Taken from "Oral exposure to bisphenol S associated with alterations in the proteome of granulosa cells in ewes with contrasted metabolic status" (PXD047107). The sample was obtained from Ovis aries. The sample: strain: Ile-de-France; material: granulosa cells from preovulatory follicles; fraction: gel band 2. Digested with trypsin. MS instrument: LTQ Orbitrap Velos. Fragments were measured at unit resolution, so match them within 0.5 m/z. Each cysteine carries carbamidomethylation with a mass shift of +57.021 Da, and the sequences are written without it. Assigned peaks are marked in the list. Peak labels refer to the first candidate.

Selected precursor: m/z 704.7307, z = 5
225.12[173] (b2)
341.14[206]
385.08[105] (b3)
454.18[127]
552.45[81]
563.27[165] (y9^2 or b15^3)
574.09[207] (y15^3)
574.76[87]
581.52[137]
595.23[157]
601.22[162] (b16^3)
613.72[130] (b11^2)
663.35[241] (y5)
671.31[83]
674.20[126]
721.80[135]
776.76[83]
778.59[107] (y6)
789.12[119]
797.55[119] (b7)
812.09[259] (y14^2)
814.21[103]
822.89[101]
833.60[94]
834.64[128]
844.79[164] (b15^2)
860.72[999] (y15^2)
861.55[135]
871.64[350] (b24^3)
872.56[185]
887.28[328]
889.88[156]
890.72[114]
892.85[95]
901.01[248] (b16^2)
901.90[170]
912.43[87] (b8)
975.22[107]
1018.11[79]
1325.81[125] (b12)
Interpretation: SHCIAEVDKDAVPENLPPLTADFAEDKEVCK and a sodium ion in place of a proton (+21.982 Da), position not fixed by the fragments (40%)